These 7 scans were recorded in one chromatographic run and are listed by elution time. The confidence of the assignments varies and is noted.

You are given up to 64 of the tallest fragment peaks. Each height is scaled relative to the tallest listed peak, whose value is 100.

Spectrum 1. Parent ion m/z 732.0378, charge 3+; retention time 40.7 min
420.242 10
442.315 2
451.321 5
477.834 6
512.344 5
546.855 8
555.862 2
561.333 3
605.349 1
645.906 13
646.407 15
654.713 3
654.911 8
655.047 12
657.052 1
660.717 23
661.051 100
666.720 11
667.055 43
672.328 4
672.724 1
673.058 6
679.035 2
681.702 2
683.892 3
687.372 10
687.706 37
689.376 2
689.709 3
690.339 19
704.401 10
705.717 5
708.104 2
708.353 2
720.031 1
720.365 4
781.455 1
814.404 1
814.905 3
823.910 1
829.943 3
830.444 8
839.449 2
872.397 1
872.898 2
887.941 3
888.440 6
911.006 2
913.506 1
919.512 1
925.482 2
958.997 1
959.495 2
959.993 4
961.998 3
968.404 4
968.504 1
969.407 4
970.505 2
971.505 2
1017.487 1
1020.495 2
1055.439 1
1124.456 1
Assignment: [+304.2071]-DGGSS[+79.9663]PTSS[+79.9663]AK[+304.2071]K[+304.2071] (leaning, 80%) / [+304.2071]-DGGS[+79.9663]SPTSS[+79.9663]AK[+304.2071]K[+304.2071] (doubtful, 10%)
Localization is not certain.
Fragment annotation (first sequence): 420.242 b1, 442.315 y2++, 451.321 y1, 477.834 y3++, 512.344 y4-H3PO4++, 555.862 y5-H3PO4++, 561.333 y4++, 654.911 y7-H3PO4++, 690.339 b5-H3PO4, 872.397 b11++, 872.898 b11++ 13C, 887.941 y11++, 888.440 b7-H3PO4, 968.404 b7-H2O, 969.407 b7-H2O 13C, 1055.439 b8-H2O

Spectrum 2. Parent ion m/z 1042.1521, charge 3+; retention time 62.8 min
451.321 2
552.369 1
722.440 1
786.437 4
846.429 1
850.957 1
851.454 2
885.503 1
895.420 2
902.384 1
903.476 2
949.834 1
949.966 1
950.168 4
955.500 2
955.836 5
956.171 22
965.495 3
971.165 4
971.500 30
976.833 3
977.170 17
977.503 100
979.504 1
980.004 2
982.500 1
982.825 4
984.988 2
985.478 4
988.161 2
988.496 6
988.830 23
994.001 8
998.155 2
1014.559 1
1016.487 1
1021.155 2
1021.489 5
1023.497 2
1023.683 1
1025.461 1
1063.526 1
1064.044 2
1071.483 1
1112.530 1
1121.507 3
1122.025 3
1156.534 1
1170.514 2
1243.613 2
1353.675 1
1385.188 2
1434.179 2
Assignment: [+304.2071]-AS[+79.9663]TEEVSQERSENS[+79.9663]IQVSM[+15.9949]TK[+304.2071] (doubtful, 30%) / [+304.2071]-AST[+79.9663]EEVSQERSENS[+79.9663]IQVSM[+15.9949]TK[+304.2071] (doubtful, 15%) / [+304.2071]-AS[+79.9663]TEEVSQERS[+79.9663]ENSIQVSM[+15.9949]TK[+304.2071] (doubtful, 15%) / [+304.2071]-AS[+79.9663]TEEVS[+79.9663]QERSENSIQVSM[+15.9949]TK[+304.2071] (doubtful, 10%)
Localization is not certain.
Fragment annotation (first sequence): 451.321 y1, 552.369 y2, 722.440 y4-CH4SO, 786.437 y4, 885.503 y5, 902.384 b5, 903.476 b6-H3PO4, 1071.483 b16-H3PO4++

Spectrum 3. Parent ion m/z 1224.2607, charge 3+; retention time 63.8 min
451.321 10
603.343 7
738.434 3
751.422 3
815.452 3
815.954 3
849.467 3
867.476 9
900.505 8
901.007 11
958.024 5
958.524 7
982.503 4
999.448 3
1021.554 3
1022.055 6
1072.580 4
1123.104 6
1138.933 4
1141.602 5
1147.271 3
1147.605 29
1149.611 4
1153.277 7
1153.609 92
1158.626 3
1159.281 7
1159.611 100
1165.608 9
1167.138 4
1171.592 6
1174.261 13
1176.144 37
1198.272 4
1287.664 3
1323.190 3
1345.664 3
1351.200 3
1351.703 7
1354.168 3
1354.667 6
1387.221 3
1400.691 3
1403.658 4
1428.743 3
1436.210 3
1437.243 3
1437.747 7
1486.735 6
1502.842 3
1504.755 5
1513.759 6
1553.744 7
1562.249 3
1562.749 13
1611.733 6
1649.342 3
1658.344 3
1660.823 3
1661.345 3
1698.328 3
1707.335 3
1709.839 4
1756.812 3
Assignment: [+304.2071]-GAST[+79.9663]TAGS[+79.9663]TTGATTGANAVQSK[+304.2071]DETADK[+304.2071] (doubtful, 15%) / [+304.2071]-GAS[+79.9663]TTAGS[+79.9663]TTGATTGANAVQSK[+304.2071]DETADK[+304.2071] (doubtful, 15%) / [+304.2071]-GASTT[+79.9663]AGS[+79.9663]TTGATTGANAVQSK[+304.2071]DETADK[+304.2071] (doubtful, 10%) / [+304.2071]-GAS[+79.9663]TT[+79.9663]AGSTTGATTGANAVQSK[+304.2071]DETADK[+304.2071] (doubtful, 5%)
Localization is not certain.
Fragment annotation (first sequence): 451.321 y1, 603.343 b4-H3PO4, 738.434 y4, 751.422 y8++, 815.452 y9++, 815.954 y9++ 13C, 849.467 y5-H2O, 867.476 y5, 900.505 y11++, 901.007 y11++ 13C, 982.503 y6, 999.448 b8-H3PO4, 1021.554 y14++, 1022.055 y14++ 13C, 1149.611 y17-NH3++

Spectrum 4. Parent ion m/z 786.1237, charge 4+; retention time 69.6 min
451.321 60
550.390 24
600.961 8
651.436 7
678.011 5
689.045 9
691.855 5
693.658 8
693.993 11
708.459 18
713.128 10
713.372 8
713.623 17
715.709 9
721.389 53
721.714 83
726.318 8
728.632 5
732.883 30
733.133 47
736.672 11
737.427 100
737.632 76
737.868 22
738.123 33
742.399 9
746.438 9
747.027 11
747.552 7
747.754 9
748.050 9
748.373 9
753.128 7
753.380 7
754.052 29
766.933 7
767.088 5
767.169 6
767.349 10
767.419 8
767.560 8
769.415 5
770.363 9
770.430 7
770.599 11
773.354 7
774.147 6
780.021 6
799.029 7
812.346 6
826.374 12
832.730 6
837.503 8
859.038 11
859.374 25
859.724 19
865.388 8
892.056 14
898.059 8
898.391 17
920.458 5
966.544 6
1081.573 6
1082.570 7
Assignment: [+304.2071]-S[+79.9663]MNEK[+304.2071]DSS[+79.9663]IHYDEEGTVK[+304.2071] (doubtful, 25%) / [+304.2071]-SMNEK[+304.2071]DS[+79.9663]S[+79.9663]IHYDEEGTVK[+304.2071] (doubtful, 25%) / [+304.2071]-S[+79.9663]MNEK[+304.2071]DS[+79.9663]SIHYDEEGTVK[+304.2071] (doubtful, 15%) / [+304.2071]-S[+79.9663]MNEK[+304.2071]DSSIHY[+79.9663]DEEGTVK[+304.2071] (doubtful, 10%)
Localization is not certain.
Fragment annotation (first sequence): 451.321 y1, 550.390 y2, 651.436 y3, 708.459 y4, 837.503 y5, 966.544 y6, 1081.573 y7, 1082.570 y7 13C

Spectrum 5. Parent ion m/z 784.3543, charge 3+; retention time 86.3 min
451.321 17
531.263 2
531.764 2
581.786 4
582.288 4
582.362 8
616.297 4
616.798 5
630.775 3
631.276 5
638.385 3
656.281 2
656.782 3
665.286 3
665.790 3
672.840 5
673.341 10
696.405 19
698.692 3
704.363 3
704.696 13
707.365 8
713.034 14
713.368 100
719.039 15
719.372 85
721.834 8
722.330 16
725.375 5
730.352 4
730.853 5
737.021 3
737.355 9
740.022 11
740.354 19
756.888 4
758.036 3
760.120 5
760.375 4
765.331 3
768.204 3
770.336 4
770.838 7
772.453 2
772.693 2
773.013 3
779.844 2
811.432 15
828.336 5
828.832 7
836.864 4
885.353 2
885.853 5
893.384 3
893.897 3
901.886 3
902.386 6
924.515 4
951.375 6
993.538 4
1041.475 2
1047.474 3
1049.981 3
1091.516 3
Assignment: [+304.2071]-YGLC[+57.0215]GS[+79.9663]HTS[+79.9663]IDNMK[+304.2071] (fairly confident, 95%)
Fragment annotation: 451.321 y1, 531.263 b7-H3PO4++, 531.764 b7-H3PO4++ 13C, 581.786 b8-H3PO4++, 582.288 b8-H3PO4++ 13C, 582.362 y2, 630.775 b8++, 631.276 b8++ 13C, 638.385 b3, 665.286 b9-H3PO4++, 665.790 b9-H3PO4++ 13C, 696.405 y3, 721.834 b10-H3PO4++, 811.432 y4, 828.336 b11++, 828.832 b11++ 13C, 885.353 b12++, 901.886 b13-H3PO4++, 902.386 b13-H3PO4++ 13C, 924.515 y5, 993.538 y6-H3PO4, 1091.516 y6

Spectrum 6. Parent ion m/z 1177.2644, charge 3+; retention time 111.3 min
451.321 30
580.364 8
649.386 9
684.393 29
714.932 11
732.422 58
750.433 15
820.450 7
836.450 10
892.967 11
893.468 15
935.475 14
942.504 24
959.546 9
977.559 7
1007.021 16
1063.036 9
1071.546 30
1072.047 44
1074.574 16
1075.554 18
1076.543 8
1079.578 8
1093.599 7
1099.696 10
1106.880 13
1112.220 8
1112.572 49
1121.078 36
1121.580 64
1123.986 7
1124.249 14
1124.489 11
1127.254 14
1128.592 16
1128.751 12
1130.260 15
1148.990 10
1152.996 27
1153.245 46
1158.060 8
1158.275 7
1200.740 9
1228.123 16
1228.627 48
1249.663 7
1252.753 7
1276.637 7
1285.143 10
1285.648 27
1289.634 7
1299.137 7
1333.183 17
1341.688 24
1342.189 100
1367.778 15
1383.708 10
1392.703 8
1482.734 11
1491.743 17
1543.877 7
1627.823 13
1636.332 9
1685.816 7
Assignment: [+304.2071]-K[+304.2071]NSNTVDSSENVEEVVDNLTS[+79.9663]EK[+304.2071] (fairly confident, 90%) / [+304.2071]-K[+304.2071]NSNTVDSSENVEEVVDNLT[+79.9663]SEK[+304.2071] (doubtful, 10%)
Localization is not certain.
Fragment annotation (first sequence): 451.321 y1, 580.364 y2, 649.386 y3-H3PO4, 684.393 b7++, 750.433 y4-H3PO4, 892.967 b11++, 893.468 b11++ 13C, 942.504 b12++, 977.559 y6-H3PO4, 1007.021 b13++, 1063.036 b14-NH3++, 1071.546 b14++, 1072.047 b14++ 13C, 1112.572 b15-NH3++, 1121.078 b15++, 1121.580 b15++ 13C, 1228.123 b17++, 1252.753 b6, 1276.637 b18-NH3++, 1285.143 b18++, 1285.648 b18++ 13C, 1289.634 y8, 1333.183 b19-NH3++, 1341.688 b19++, 1367.778 b7, 1383.708 b20-NH3++

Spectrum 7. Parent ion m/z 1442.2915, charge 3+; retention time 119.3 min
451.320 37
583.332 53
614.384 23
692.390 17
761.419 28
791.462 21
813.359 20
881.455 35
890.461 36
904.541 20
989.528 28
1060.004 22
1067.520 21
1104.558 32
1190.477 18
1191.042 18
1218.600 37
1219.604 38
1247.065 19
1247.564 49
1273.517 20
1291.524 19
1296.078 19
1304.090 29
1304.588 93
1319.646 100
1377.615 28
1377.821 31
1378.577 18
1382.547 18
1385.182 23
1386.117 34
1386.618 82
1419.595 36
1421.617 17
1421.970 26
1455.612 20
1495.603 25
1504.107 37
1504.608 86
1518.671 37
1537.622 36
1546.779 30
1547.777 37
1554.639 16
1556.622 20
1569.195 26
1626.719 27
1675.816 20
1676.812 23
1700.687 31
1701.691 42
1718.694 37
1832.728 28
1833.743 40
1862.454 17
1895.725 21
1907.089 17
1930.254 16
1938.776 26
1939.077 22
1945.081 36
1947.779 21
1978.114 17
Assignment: [+304.2071]-QIC[+57.0215]S[+79.9663]DSDTYTYNNM[+15.9949]NNNDVENITNDVEM[+15.9949]YK[+304.2071] (tentative, 60%) / [+304.2071]-QIC[+57.0215]SDS[+79.9663]DTYTYNNM[+15.9949]NNNDVENITNDVEM[+15.9949]YK[+304.2071] (doubtful, 30%)
Localization is not certain.
Fragment annotation (first sequence): 451.320 y1, 614.384 y2, 761.419 y3, 890.461 y4, 989.528 y5, 1104.558 y6, 1190.477 b7, 1218.600 y7, 1219.604 y7 13C, 1247.065 y18++, 1247.564 y18++ 13C, 1273.517 b8-H2O, 1291.524 b8, 1304.090 y19++, 1319.646 y8, 1537.622 b10-H2O, 1546.779 y10, 1547.777 y10 13C, 1675.816 y11, 1676.812 y11 13C, 1700.687 b11-H2O, 1701.691 b11-H2O 13C, 1718.694 b11, 1832.728 b12, 1833.743 b12 13C

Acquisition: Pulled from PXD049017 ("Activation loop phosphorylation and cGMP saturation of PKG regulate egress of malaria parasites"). Organism(s): Plasmodium falciparum 3D7. The study examines how stimulation loop phosphorylation (T695) and cGMP binding regulate the Plasmodium falciparum cGMP-dependent protein kinase PKG during egress. Schizonts from a PKG-GFP control line and rapamycin-treated T695A and T695E mutant lines were synchronised with compound 2, released for 15 minutes, and profiled by TMTpro 18-plex phosphoproteomics. All conditions are mixed in each run. Sample conditions: strain: 3D7; material: schizonts; treatment: compound 2 for 2 h then washout for 15 min; extract: phosphopeptides (SMOAC TiO2 and Fe-NTA), high pH reversed-phase fraction; tmt mix: PKG-GFP control, pkg T695A and pkg T695E lines (rapamycin treated), 3 biological x 2 technical replicates; fraction: 4. Enzyme: trypsin. For these measurements the instrument was Orbitrap Eclipse and fragmentation was done by CID.